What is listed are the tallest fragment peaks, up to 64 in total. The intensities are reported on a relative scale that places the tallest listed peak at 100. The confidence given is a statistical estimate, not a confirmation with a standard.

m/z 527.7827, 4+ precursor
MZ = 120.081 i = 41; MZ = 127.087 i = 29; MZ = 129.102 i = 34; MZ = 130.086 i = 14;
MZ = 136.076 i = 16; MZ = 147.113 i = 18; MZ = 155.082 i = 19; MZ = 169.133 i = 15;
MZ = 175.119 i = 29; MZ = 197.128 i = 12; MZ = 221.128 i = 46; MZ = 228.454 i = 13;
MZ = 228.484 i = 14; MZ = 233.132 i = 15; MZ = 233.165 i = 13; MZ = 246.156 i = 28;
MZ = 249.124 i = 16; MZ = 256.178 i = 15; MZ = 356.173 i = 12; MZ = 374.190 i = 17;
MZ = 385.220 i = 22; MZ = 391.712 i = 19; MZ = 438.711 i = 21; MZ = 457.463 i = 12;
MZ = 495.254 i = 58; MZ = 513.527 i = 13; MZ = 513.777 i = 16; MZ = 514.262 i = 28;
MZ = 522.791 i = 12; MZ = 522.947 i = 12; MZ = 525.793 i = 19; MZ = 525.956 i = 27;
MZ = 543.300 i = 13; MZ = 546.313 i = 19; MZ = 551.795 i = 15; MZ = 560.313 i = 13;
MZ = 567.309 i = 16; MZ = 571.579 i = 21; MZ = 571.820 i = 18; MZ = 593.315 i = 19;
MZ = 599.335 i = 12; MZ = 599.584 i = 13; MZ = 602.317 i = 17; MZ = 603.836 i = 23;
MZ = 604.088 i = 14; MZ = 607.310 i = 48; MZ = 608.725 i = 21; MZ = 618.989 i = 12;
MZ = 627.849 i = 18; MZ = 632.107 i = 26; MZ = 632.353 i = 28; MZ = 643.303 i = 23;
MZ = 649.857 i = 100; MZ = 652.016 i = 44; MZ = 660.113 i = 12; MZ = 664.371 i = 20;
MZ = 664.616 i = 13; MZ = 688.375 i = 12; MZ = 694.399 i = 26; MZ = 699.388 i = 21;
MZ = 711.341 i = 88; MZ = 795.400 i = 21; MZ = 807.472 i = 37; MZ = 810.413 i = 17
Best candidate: GPVREGDVLT[Dehydrated]LLESEREAR
Chance of being right: 90%
Lower-ranked matches: -
Modified residues: dehydration on T10; Chemical formula: C89H150N28O31; Mass error: -0.2 ppm; Intensity explained: 40%; Backbone bonds with an ion: 12 of 18; Protein: Small ribosomal subunit protein eS28 (RPS28, P62857); Location: 48-66; Taxon: Homo sapiens; Stretches of unproven order: R4-D7, S14-E17
Interpreted peaks:
* 175.119 = y1 +R
* 246.156 = y2 +A
* 374.190 = y6^2
* 438.711 = y7^2 +E
* 495.254 = y8^2 +L
* 551.795 = y9^2 +L
* 593.315 = y10^2 +T[Dehydrated]
* 649.857 = y11^2 +L
* 699.388 = y12^2 +V
* 618.989 = y16^3
* 652.016 = y17^3 +V
* 513.527 = y18^4 +P
* 155.082 = b2 +GP
* 711.341 = b7
* 356.173 = b7^2
* 810.413 = b8 +V
* 560.313 = b11^2 +LT[Dehydrated]L
* 127.087 = a2
* 385.220 = int VRE
* 513.777 = y18^4 isotope

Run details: Derived from Homo sapiens. The digest was prepared with trypsin. MS instrument: Orbitrap Exploris 480 | fragmentation: HCD.